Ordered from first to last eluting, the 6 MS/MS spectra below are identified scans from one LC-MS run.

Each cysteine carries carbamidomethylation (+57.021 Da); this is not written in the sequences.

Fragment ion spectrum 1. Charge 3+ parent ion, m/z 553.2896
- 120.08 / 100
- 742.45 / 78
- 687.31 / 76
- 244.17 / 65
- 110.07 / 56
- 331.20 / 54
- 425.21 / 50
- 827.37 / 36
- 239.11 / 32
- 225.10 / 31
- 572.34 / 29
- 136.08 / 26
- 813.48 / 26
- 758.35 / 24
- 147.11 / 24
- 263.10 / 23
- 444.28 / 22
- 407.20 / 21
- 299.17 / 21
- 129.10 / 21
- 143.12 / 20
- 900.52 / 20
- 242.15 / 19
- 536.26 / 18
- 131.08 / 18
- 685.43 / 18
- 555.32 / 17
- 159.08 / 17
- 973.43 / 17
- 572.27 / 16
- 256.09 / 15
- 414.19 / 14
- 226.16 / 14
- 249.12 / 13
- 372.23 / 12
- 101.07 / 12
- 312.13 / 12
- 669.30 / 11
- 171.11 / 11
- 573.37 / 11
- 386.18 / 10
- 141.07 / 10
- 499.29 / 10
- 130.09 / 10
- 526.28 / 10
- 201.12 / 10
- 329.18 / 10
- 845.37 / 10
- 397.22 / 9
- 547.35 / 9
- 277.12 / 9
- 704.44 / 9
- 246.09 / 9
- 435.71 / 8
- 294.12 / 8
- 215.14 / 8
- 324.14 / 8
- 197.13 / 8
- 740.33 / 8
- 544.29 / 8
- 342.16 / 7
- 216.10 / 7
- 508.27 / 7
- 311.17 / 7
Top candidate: HSSIFDASAGIQLSPK
Confidence in the match: very strong
Alternative assignments: none found
Elemental formula: C73H116N20O24
Protein match: Glyceraldehyde-3-phosphate dehydrogenase 3 (TDH3, P00359)
Species: Saccharomyces cerevisiae
Measured neutral mass: 1656.847 Da
Labelled peaks:
- 120.08 / 100 [imm. F]
- 742.45 / 78 [y7]
- 687.31 / 76 [b6]
- 244.17 / 65 [y2]
- 110.07 / 56 [imm. H]
- 331.20 / 54 [y3]
- 425.21 / 50 [b4]
- 827.37 / 36 [b8-H2O]
- 239.11 / 32 [unknown]
- 225.10 / 31 [b2]
- 572.34 / 29 [y5]
- 136.08 / 26 [unknown]
- 813.48 / 26 [y8]
- 758.35 / 24 [b7]
- 147.11 / 24 [y1]
- 263.10 / 23 [FD internal]
- 444.28 / 22 [y4]
- 407.20 / 21 [b4-H2O]
- 299.17 / 21 [GIQ internal]
- 129.10 / 21 [y1-H2O]
- 143.12 / 20 [GI-CO internal]
- 900.52 / 20 [y9]
- 242.15 / 19 [IQ internal]
- 536.26 / 18 [unknown]
- 131.08 / 18 [AS-CO internal]
- 685.43 / 18 [y6]
- 555.32 / 17 [y5-NH3]
- 159.08 / 17 [AS internal]
- 973.43 / 17 [b10]
- 572.27 / 16 [unknown]
- 256.09 / 15 [unknown]
- 414.19 / 14 [b8-H2O²⁺]
- 226.16 / 14 [y2-H2O]
- 249.12 / 13 [unknown]
- 372.23 / 12 [unknown]
- 101.07 / 12 [imm. Q]
- 312.13 / 12 [b3]
- 669.30 / 11 [b6-H2O]
- 171.11 / 11 [GI internal]
- 573.37 / 11 [unknown]
- 386.18 / 10 [unknown]
- 141.07 / 10 [AS-H2O internal]
- 499.29 / 10 [unknown]
- 130.09 / 10 [y1-NH3]
- 526.28 / 10 [unknown]
- 201.12 / 10 [SI internal]
- 329.18 / 10 [QLS internal]
- 845.37 / 10 [b8]
- 397.22 / 9 [a4]
- 547.35 / 9 [unknown]
- 277.12 / 9 [unknown]
- 704.44 / 9 [unknown]
- 246.09 / 9 [unknown]
- 435.71 / 8 [unknown]
- 294.12 / 8 [b3-H2O]
- 215.14 / 8 [unknown]
- 324.14 / 8 [unknown]
- 197.13 / 8 [unknown]
- 740.33 / 8 [b7-H2O]
- 544.29 / 8 [unknown]
- 342.16 / 7 [unknown]
- 216.10 / 7 [SAG internal]
- 508.27 / 7 [unknown]
- 311.17 / 7 [QLS-H2O internal]

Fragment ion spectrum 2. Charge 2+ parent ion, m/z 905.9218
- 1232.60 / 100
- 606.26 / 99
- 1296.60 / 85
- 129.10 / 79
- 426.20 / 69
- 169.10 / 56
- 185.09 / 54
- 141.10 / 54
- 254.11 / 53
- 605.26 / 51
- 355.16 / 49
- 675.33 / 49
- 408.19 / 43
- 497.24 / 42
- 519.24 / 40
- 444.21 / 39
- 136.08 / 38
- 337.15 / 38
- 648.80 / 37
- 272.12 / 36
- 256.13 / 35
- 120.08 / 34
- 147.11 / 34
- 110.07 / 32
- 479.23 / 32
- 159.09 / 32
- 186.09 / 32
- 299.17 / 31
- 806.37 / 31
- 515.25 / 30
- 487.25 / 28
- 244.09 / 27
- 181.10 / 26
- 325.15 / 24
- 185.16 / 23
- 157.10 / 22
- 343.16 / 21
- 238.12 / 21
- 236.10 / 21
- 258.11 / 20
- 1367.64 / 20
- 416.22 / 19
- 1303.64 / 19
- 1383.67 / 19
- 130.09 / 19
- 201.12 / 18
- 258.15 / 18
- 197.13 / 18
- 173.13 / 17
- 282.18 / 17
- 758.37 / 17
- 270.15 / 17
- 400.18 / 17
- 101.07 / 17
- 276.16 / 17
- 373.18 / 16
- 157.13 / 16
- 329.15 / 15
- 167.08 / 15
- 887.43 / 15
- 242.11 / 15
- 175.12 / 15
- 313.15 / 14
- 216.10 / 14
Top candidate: APSSTAPM[+15.9949]FVMGVNEEK
Confidence in the match: strong
Alternative assignments: none found
Elemental formula: C77H123N19O27S2
Measured neutral mass: 1809.829 Da
Labelled peaks:
- 1232.60 / 100 [y11-CH4SO]
- 606.26 / 99 [unknown]
- 1296.60 / 85 [y11]
- 129.10 / 79 [y1-H2O]
- 426.20 / 69 [b5-H2O]
- 169.10 / 56 [b2]
- 185.09 / 54 [unknown]
- 141.10 / 54 [a2]
- 254.11 / 53 [PSS-H2O internal]
- 605.26 / 51 [unknown]
- 355.16 / 49 [unknown]
- 675.33 / 49 [y6]
- 408.19 / 43 [unknown]
- 497.24 / 42 [b6-H2O]
- 519.24 / 40 [y4]
- 444.21 / 39 [b5]
- 136.08 / 38 [unknown]
- 337.15 / 38 [unknown]
- 648.80 / 37 [y11²⁺]
- 272.12 / 36 [PSS internal]
- 256.13 / 35 [b3]
- 120.08 / 34 [imm. F]
- 147.11 / 34 [y1]
- 110.07 / 32 [unknown]
- 479.23 / 32 [unknown]
- 159.09 / 32 [unknown]
- 186.09 / 32 [unknown]
- 299.17 / 31 [unknown]
- 806.37 / 31 [y7]
- 515.25 / 30 [b6]
- 487.25 / 28 [unknown]
- 244.09 / 27 [unknown]
- 181.10 / 26 [unknown]
- 325.15 / 24 [b4-H2O]
- 185.16 / 23 [unknown]
- 157.10 / 22 [unknown]
- 343.16 / 21 [b4]
- 238.12 / 21 [b3-H2O]
- 236.10 / 21 [unknown]
- 258.11 / 20 [unknown]
- 1367.64 / 20 [y12]
- 416.22 / 19 [a5]
- 1303.64 / 19 [y12-CH4SO]
- 1383.67 / 19 [unknown]
- 130.09 / 19 [y1-NH3]
- 201.12 / 18 [unknown]
- 258.15 / 18 [y2-H2O]
- 197.13 / 18 [unknown]
- 173.13 / 17 [unknown]
- 282.18 / 17 [unknown]
- 758.37 / 17 [unknown]
- 270.15 / 17 [TAP internal]
- 400.18 / 17 [GVNE internal]
- 101.07 / 17 [unknown]
- 276.16 / 17 [unknown]
- 373.18 / 16 [unknown]
- 157.13 / 16 [unknown]
- 329.15 / 15 [unknown]
- 167.08 / 15 [unknown]
- 887.43 / 15 [y8-H2O]
- 242.11 / 15 [unknown]
- 175.12 / 15 [unknown]
- 313.15 / 14 [unknown]
- 216.10 / 14 [unknown]

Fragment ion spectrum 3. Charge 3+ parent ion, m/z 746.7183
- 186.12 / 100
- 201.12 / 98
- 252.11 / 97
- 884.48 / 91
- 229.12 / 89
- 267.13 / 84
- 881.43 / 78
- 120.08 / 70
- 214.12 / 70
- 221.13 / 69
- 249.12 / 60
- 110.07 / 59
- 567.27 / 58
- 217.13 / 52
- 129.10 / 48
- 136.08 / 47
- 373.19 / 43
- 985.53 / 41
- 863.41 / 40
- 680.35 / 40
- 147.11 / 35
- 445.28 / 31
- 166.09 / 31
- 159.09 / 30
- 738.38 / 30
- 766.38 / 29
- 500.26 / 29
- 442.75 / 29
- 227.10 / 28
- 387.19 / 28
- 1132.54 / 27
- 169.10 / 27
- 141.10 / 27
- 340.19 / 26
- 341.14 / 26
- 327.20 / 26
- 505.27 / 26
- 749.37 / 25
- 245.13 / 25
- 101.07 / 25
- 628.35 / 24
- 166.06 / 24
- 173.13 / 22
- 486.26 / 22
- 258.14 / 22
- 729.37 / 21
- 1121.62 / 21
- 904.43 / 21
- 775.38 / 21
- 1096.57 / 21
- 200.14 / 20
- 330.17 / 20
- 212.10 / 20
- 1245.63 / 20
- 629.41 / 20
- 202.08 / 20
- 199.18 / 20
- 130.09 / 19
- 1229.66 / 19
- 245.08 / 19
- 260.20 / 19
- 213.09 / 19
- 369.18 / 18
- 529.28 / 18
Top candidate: HNPAFISNPFQTPDQVANLK
Confidence in the match: strong
Alternative assignments: none found
Elemental formula: C101H152N28O30
Protein match: Nucleolar complex protein 4 (NOC4, Q06512)
Species: Saccharomyces cerevisiae
Measured neutral mass: 2237.133 Da
Labelled peaks:
- 186.12 / 100 [unknown]
- 201.12 / 98 [unknown]
- 252.11 / 97 [b2]
- 884.48 / 91 [y8]
- 229.12 / 89 [unknown]
- 267.13 / 84 [unknown]
- 881.43 / 78 [b8]
- 120.08 / 70 [imm. F]
- 214.12 / 70 [unknown]
- 221.13 / 69 [unknown]
- 249.12 / 60 [unknown]
- 110.07 / 59 [imm. H]
- 567.27 / 58 [b5]
- 217.13 / 52 [unknown]
- 129.10 / 48 [y1-H2O]
- 136.08 / 47 [unknown]
- 373.19 / 43 [PFQ internal]
- 985.53 / 41 [y9]
- 863.41 / 40 [b8-H2O]
- 680.35 / 40 [b6]
- 147.11 / 35 [y1]
- 445.28 / 31 [y4]
- 166.09 / 31 [unknown]
- 159.09 / 30 [unknown]
- 738.38 / 30 [unknown]
- 766.38 / 29 [unknown]
- 500.26 / 29 [unknown]
- 442.75 / 29 [y8²⁺]
- 227.10 / 28 [unknown]
- 387.19 / 28 [unknown]
- 1132.54 / 27 [unknown]
- 169.10 / 27 [unknown]
- 141.10 / 27 [unknown]
- 340.19 / 26 [unknown]
- 341.14 / 26 [PDQ internal]
- 327.20 / 26 [unknown]
- 505.27 / 26 [unknown]
- 749.37 / 25 [b7-H2O]
- 245.13 / 25 [unknown]
- 101.07 / 25 [imm. Q]
- 628.35 / 24 [unknown]
- 166.06 / 24 [unknown]
- 173.13 / 22 [unknown]
- 486.26 / 22 [unknown]
- 258.14 / 22 [unknown]
- 729.37 / 21 [unknown]
- 1121.62 / 21 [unknown]
- 904.43 / 21 [unknown]
- 775.38 / 21 [unknown]
- 1096.57 / 21 [y10-NH3]
- 200.14 / 20 [unknown]
- 330.17 / 20 [unknown]
- 212.10 / 20 [unknown]
- 1245.63 / 20 [unknown]
- 629.41 / 20 [unknown]
- 202.08 / 20 [unknown]
- 199.18 / 20 [unknown]
- 130.09 / 19 [y1-NH3]
- 1229.66 / 19 [unknown]
- 245.08 / 19 [unknown]
- 260.20 / 19 [y2]
- 213.09 / 19 [unknown]
- 369.18 / 18 [unknown]
- 529.28 / 18 [unknown]

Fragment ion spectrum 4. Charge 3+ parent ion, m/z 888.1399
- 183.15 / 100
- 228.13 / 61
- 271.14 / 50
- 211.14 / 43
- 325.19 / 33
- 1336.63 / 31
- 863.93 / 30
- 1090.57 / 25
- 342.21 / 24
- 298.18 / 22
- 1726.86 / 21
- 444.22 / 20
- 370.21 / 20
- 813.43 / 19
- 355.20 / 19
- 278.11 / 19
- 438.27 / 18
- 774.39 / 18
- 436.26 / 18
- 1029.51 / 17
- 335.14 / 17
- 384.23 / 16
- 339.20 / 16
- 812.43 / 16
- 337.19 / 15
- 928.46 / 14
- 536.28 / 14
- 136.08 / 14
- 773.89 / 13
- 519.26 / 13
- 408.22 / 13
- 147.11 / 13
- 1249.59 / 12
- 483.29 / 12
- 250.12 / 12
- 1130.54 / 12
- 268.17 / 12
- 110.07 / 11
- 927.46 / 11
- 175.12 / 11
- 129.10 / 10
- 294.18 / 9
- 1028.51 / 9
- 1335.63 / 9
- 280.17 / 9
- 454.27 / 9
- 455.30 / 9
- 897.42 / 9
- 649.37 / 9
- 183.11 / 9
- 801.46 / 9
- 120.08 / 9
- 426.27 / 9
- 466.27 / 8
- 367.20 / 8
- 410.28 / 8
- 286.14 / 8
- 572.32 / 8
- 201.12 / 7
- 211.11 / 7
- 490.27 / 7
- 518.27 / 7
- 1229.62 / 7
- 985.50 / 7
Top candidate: VGNVLPLGSVPEGTIVSNVEEKPGDR
Confidence in the match: strong
Alternative assignments: none found
Elemental formula: C115H192N32O40
Protein match: Large ribosomal subunit protein uL2B (RPL2B, P0CX46)
Species: Saccharomyces cerevisiae
Measured neutral mass: 2661.398 Da
Labelled peaks:
- 183.15 / 100 [unknown]
- 228.13 / 61 [unknown]
- 271.14 / 50 [b3]
- 211.14 / 43 [unknown]
- 325.19 / 33 [unknown]
- 1336.63 / 31 [unknown]
- 863.93 / 30 [y16²⁺]
- 1090.57 / 25 [y21²⁺]
- 342.21 / 24 [a4]
- 298.18 / 22 [unknown]
- 1726.86 / 21 [y16]
- 444.22 / 20 [y4]
- 370.21 / 20 [b4]
- 813.43 / 19 [unknown]
- 355.20 / 19 [EKP internal]
- 278.11 / 19 [unknown]
- 438.27 / 18 [unknown]
- 774.39 / 18 [unknown]
- 436.26 / 18 [unknown]
- 1029.51 / 17 [unknown]
- 335.14 / 17 [unknown]
- 384.23 / 16 [GNVL internal]
- 339.20 / 16 [unknown]
- 812.43 / 16 [unknown]
- 337.19 / 15 [EKP-H2O internal]
- 928.46 / 14 [unknown]
- 536.28 / 14 [unknown]
- 136.08 / 14 [unknown]
- 773.89 / 13 [unknown]
- 519.26 / 13 [unknown]
- 408.22 / 13 [unknown]
- 147.11 / 13 [unknown]
- 1249.59 / 12 [unknown]
- 483.29 / 12 [b5]
- 250.12 / 12 [unknown]
- 1130.54 / 12 [y10]
- 268.17 / 12 [PLG internal]
- 110.07 / 11 [unknown]
- 927.46 / 11 [unknown]
- 175.12 / 11 [y1]
- 129.10 / 10 [a2]
- 294.18 / 9 [unknown]
- 1028.51 / 9 [unknown]
- 1335.63 / 9 [unknown]
- 280.17 / 9 [unknown]
- 454.27 / 9 [PLGSV internal]
- 455.30 / 9 [a5]
- 897.42 / 9 [unknown]
- 649.37 / 9 [unknown]
- 183.11 / 9 [unknown]
- 801.46 / 9 [unknown]
- 120.08 / 9 [unknown]
- 426.27 / 9 [unknown]
- 466.27 / 8 [b5-NH3]
- 367.20 / 8 [unknown]
- 410.28 / 8 [unknown]
- 286.14 / 8 [unknown]
- 572.32 / 8 [y5]
- 201.12 / 7 [unknown]
- 211.11 / 7 [unknown]
- 490.27 / 7 [unknown]
- 518.27 / 7 [unknown]
- 1229.62 / 7 [y11]
- 985.50 / 7 [y19²⁺]

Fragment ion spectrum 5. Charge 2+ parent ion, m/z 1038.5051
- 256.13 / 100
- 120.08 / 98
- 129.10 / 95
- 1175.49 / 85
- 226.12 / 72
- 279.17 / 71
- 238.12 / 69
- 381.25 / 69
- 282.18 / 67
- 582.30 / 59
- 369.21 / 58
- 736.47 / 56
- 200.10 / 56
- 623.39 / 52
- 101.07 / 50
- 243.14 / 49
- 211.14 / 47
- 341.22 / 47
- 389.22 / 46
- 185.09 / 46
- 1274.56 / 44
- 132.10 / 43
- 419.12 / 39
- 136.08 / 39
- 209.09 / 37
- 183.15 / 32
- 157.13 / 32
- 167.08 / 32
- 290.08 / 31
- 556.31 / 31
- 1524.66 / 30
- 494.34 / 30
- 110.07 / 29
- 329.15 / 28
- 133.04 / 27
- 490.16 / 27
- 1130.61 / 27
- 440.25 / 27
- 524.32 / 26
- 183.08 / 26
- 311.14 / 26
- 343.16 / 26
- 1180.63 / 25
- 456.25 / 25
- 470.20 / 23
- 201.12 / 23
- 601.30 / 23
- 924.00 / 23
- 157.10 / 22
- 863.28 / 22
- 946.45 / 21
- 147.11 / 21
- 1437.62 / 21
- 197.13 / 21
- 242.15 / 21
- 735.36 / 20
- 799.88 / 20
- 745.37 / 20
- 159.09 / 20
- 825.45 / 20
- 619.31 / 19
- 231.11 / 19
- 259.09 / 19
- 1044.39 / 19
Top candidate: NKPLAVIGGGDSACEEAQFL
Confidence in the match: strong
Alternative assignments: none found
Elemental formula: C89H142N24O31S
Protein match: Thioredoxin reductase 1 (TRR1, P29509)
Species: Saccharomyces cerevisiae
Measured neutral mass: 2074.996 Da
Labelled peaks:
- 256.13 / 100 [unknown]
- 120.08 / 98 [imm. F]
- 129.10 / 95 [unknown]
- 1175.49 / 85 [unknown]
- 226.12 / 72 [b2-NH3]
- 279.17 / 71 [y2]
- 238.12 / 69 [unknown]
- 381.25 / 69 [PLAV internal]
- 282.18 / 67 [PLA internal]
- 582.30 / 59 [b13-NH3²⁺]
- 369.21 / 58 [unknown]
- 736.47 / 56 [b7]
- 200.10 / 56 [unknown]
- 623.39 / 52 [b6]
- 101.07 / 50 [imm. Q]
- 243.14 / 49 [b2]
- 211.14 / 47 [unknown]
- 341.22 / 47 [AVIG internal]
- 389.22 / 46 [y3-H2O]
- 185.09 / 46 [unknown]
- 1274.56 / 44 [unknown]
- 132.10 / 43 [y1]
- 419.12 / 39 [CEE internal]
- 136.08 / 39 [unknown]
- 209.09 / 37 [unknown]
- 183.15 / 32 [unknown]
- 157.13 / 32 [unknown]
- 167.08 / 32 [unknown]
- 290.08 / 31 [unknown]
- 556.31 / 31 [unknown]
- 1524.66 / 30 [unknown]
- 494.34 / 30 [PLAVI internal]
- 110.07 / 29 [unknown]
- 329.15 / 28 [EAQ internal]
- 133.04 / 27 [imm. C(cam)]
- 490.16 / 27 [ACEE internal]
- 1130.61 / 27 [unknown]
- 440.25 / 27 [unknown]
- 524.32 / 26 [b5]
- 183.08 / 26 [unknown]
- 311.14 / 26 [EAQ-H2O internal]
- 343.16 / 26 [unknown]
- 1180.63 / 25 [b13]
- 456.25 / 25 [unknown]
- 470.20 / 23 [unknown]
- 201.12 / 23 [unknown]
- 601.30 / 23 [unknown]
- 924.00 / 23 [unknown]
- 157.10 / 22 [unknown]
- 863.28 / 22 [unknown]
- 946.45 / 21 [unknown]
- 147.11 / 21 [unknown]
- 1437.62 / 21 [unknown]
- 197.13 / 21 [unknown]
- 242.15 / 21 [unknown]
- 735.36 / 20 [b15²⁺]
- 799.88 / 20 [b16²⁺]
- 745.37 / 20 [unknown]
- 159.09 / 20 [unknown]
- 825.45 / 20 [unknown]
- 619.31 / 19 [unknown]
- 231.11 / 19 [unknown]
- 259.09 / 19 [unknown]
- 1044.39 / 19 [unknown]

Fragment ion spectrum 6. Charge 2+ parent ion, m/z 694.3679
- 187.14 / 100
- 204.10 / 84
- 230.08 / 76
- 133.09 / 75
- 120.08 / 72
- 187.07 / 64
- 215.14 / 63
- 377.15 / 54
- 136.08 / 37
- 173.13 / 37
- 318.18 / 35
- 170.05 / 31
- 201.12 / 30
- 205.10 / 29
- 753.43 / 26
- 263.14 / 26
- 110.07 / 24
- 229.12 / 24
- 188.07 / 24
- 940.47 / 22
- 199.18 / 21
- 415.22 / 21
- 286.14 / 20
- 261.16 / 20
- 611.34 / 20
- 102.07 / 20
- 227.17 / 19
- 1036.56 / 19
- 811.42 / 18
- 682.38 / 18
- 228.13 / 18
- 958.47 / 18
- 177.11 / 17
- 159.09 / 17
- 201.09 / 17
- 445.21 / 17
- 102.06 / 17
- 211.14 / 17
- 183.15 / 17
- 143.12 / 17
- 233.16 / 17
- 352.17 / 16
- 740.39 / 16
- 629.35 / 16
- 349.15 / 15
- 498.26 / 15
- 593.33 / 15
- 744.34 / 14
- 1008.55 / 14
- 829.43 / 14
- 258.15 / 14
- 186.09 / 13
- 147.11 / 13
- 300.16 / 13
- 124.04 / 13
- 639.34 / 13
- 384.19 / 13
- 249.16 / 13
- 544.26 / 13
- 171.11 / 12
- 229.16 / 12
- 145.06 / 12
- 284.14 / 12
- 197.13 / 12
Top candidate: TIAETLAEELINA
Confidence in the match: very strong
Alternative assignments: none found
Elemental formula: C60H102N14O23
Protein match: Small ribosomal subunit protein uS7 (RPS5, P26783)
Species: Saccharomyces cerevisiae
Measured neutral mass: 1386.721 Da
Labelled peaks:
- 187.14 / 100 [a2]
- 204.10 / 84 [y2]
- 230.08 / 76 [unknown]
- 133.09 / 75 [unknown]
- 120.08 / 72 [unknown]
- 187.07 / 64 [y2-NH3]
- 215.14 / 63 [b2]
- 377.15 / 54 [unknown]
- 136.08 / 37 [unknown]
- 173.13 / 37 [unknown]
- 318.18 / 35 [unknown]
- 170.05 / 31 [unknown]
- 201.12 / 30 [unknown]
- 205.10 / 29 [unknown]
- 753.43 / 26 [unknown]
- 263.14 / 26 [unknown]
- 110.07 / 24 [unknown]
- 229.12 / 24 [unknown]
- 188.07 / 24 [unknown]
- 940.47 / 22 [b9-H2O]
- 199.18 / 21 [unknown]
- 415.22 / 21 [b4]
- 286.14 / 20 [unknown]
- 261.16 / 20 [unknown]
- 611.34 / 20 [b6-H2O]
- 102.07 / 20 [unknown]
- 227.17 / 19 [unknown]
- 1036.56 / 19 [unknown]
- 811.42 / 18 [b8-H2O]
- 682.38 / 18 [b7-H2O]
- 228.13 / 18 [unknown]
- 958.47 / 18 [b9]
- 177.11 / 17 [unknown]
- 159.09 / 17 [unknown]
- 201.09 / 17 [unknown]
- 445.21 / 17 [unknown]
- 102.06 / 17 [imm. E]
- 211.14 / 17 [unknown]
- 183.15 / 17 [unknown]
- 143.12 / 17 [unknown]
- 233.16 / 17 [unknown]
- 352.17 / 16 [unknown]
- 740.39 / 16 [unknown]
- 629.35 / 16 [b6]
- 349.15 / 15 [unknown]
- 498.26 / 15 [b5-H2O]
- 593.33 / 15 [unknown]
- 744.34 / 14 [unknown]
- 1008.55 / 14 [unknown]
- 829.43 / 14 [b8]
- 258.15 / 14 [unknown]
- 186.09 / 13 [y2-H2O]
- 147.11 / 13 [unknown]
- 300.16 / 13 [y3-NH3]
- 124.04 / 13 [unknown]
- 639.34 / 13 [unknown]
- 384.19 / 13 [unknown]
- 249.16 / 13 [unknown]
- 544.26 / 13 [unknown]
- 171.11 / 12 [unknown]
- 229.16 / 12 [unknown]
- 145.06 / 12 [unknown]
- 284.14 / 12 [unknown]
- 197.13 / 12 [b2-H2O]

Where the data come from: This one is from Saccharomyces cerevisiae. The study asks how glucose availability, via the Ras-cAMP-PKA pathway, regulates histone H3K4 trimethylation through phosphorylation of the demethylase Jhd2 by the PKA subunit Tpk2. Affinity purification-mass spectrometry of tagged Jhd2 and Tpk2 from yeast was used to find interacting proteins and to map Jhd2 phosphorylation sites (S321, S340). Recorded for this sample: material: affinity-purified protein complexes from cell lysate; medium: YPD rich medium; time: grown to OD600 1.0; extract: anti-FLAG or IgG bead affinity purification, on-bead trypsin digest. Proteolytic enzyme: trypsin. Fragment spectra were generated by HCD and measured on Q Exactive HF.